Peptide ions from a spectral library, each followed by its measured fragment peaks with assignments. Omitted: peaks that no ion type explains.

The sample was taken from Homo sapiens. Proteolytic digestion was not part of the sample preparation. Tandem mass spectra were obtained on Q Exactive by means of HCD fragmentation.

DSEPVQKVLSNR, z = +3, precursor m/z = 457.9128
943.565 <0.097>(y8+)  844.498 <0.326>(y7+)  827.471 <0.092>(y7-NH3+)
716.440 <0.383>(y6+)  588.345 <0.364>(y5+)  585.337 <0.110>(y10++)
576.330 <0.347>(y10-H2O++)  520.814 <1.000>(y9++)  512.300 <0.150>(y9-NH3++)
489.277 <0.589>(y4+)  472.251 <0.154>(y4-NH3+)  414.241 <0.172>(y7-NH3++)
413.748 <0.146>(y7-H2O++)  376.194 <0.275>(y3+)  347.545 <0.224>(y9+++)
325.186 <0.205>(internal PVQ)  314.099 <0.218>(b3-H2O+)  203.066 <0.232>(b2+)
185.055 <0.258>(b2-H2O+)  175.119 <0.111>(y1+)  175.071 <0.458>(a2+)
Estimated confidence: 99%

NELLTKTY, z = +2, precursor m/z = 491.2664
738.439 <0.392>(y6+)  625.355 <0.476>(y5+)  607.345 <0.073>(y5-H2O+)
512.271 <0.414>(y4+)  494.260 <0.080>(y4-H2O+)  444.281 <0.182>(internal LTKT)
411.223 <0.293>(y3+)  357.177 <0.399>(b3+)  343.234 <0.162>(internal LTK)
340.151 <0.074>(b3-NH3+)  331.197 <0.104>(internal TKT)  328.222 <0.067>(internal LLT)
313.186 <0.091>(internal TKT-H2O)  283.128 <0.174>(y2+)  244.093 <1.000>(b2+)
230.150 <0.658>(internal TK)  227.175 <0.061>(internal LL)  226.082 <0.320>(b2-H2O+)
216.098 <0.766>(a2+)  215.138 <0.099>(internal LT)  212.139 <0.124>(internal TK-H2O)
187.144 <0.082>(internal LT-CO)  182.081 <0.455>(y1+)  136.075 <0.397>(imm Y)
Estimated confidence: 99%

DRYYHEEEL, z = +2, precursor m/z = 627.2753
1122.455 <0.054>(b8+)  993.402 <0.146>(b7+)  965.413 <0.045>(a7+)
864.362 <0.215>(b6+)  836.362 <0.077>(a6+)  735.320 <0.516>(b5+)
707.328 <0.121>(a5+)  656.290 <0.064>(y5+)  620.291 <0.031>(internal RYYH)
618.268 <0.215>(prec-H2O++)  598.262 <0.269>(b4+)  570.266 <0.104>(a4+)
569.758 <0.056>(y8++)  561.727 <0.895>(b8++)  560.756 <0.034>(y8-H2O++)
552.721 <0.084>(b8-H2O++)  525.195 <0.033>(internal HEEE)  497.206 <1.000>(b7++)
488.199 <0.055>(b7-H2O++)  432.685 <0.668>(b6++)  390.187 <0.031>(y3+)
388.134 <0.057>(internal EEE)  372.176 <0.036>(y3-H2O+)  370.123 <0.058>(internal EEE-H2O)
368.164 <0.434>(b5++)  272.135 <0.055>(b2+)  267.109 <0.049>(internal HE)
261.144 <0.056>(y2+)  259.093 <0.136>(internal EE)  255.108 <0.060>(b2-NH3+)
243.134 <0.226>(y2-H2O+)  241.081 <0.122>(internal EE-H2O)  231.097 <0.058>(internal EE-CO)
136.075 <0.065>(imm Y)  132.102 <0.165>(y1+)
Estimated confidence: 99%

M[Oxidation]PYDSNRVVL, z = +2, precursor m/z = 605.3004
1062.557 <0.268>(y9+)  979.428 <0.047>(b8+)  965.503 <0.490>(y8+)
915.432 <0.030>(b8-CH4SO+)  802.440 <0.567>(y7+)  687.414 <0.313>(y6+)
600.384 <0.044>(y5+)  596.294 <0.338>(prec-H2O++)  573.300 <1.000>(prec-CH4SO++)
539.752 <0.126>(b9++)  531.782 <0.206>(y9++)  530.747 <0.045>(b9-H2O++)
490.218 <0.164>(b8++)  459.187 <0.032>(b4-CH4SO+)  440.684 <0.098>(b7++)
408.158 <0.095>(b3+)  390.147 <0.033>(b3-H2O+)  344.161 <0.069>(b3-CH4SO+)
245.095 <0.154>(b2+)  231.170 <0.108>(y2+)  217.100 <0.095>(a2+)
181.097 <0.246>(b2-CH4SO+)  136.075 <0.196>(imm Y)  132.102 <0.132>(y1+)
Estimated confidence: 99%